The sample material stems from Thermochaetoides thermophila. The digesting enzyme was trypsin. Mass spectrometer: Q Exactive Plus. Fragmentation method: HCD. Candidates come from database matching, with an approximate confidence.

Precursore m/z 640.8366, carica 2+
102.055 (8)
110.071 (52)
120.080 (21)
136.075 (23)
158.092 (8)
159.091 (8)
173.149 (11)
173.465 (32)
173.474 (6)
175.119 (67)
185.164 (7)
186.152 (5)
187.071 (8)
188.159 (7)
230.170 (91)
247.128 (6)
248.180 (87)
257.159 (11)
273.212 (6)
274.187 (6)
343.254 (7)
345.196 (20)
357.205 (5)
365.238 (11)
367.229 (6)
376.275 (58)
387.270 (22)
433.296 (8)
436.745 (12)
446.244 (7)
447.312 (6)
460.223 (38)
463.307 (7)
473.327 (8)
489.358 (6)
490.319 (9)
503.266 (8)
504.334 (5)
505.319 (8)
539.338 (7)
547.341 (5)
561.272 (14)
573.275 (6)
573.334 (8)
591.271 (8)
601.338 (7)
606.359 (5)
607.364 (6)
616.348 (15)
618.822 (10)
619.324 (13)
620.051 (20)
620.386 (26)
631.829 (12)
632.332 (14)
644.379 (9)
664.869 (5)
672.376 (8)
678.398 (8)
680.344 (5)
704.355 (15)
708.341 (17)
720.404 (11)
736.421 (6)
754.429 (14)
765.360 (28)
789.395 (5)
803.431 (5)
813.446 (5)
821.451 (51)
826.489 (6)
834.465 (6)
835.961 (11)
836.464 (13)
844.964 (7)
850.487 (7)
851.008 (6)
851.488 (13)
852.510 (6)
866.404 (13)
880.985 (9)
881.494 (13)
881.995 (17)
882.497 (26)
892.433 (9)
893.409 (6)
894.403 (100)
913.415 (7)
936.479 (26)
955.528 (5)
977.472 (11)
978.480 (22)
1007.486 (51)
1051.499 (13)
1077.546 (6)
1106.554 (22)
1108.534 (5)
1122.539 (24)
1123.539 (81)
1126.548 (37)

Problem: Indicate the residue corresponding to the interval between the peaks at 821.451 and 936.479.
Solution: The distance between the peaks is 115.028, which fits the residue mass of aspartate (D), 115.027.

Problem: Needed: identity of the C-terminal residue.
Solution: That is arginine (R).

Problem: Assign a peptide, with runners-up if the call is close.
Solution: [TMT6plex]-DDTFGELVR
Probability: 99%

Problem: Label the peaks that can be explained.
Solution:
ion	m/z
Imm-E	102.055
Imm-F	120.080
y1-NH3	158.092
y1	175.119
whole tag	230.170
y2-NH3	257.159
y2	274.187
b1	345.196
y3	387.270
b2	460.223
b3	561.272
y5	573.334
prec-H2O++	631.829
prec-H2O++ 13C	632.332
a4	680.344
b4	708.341
y6	720.404
b5	765.360
y7	821.451
a6	866.404
b6	894.403
y8	936.479
b7	1007.486
b8	1106.554

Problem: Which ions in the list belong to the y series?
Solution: y1, y2, y3, y5, y6, y7 and y8.

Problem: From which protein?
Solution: Nuclear protein localization protein 4 (CTHT_0009420, G0S0B4, Chaetomium thermophilum), residues 19 to 27.

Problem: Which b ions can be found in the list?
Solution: b1, b2, b3, b4, b5, b6, b7 and b8.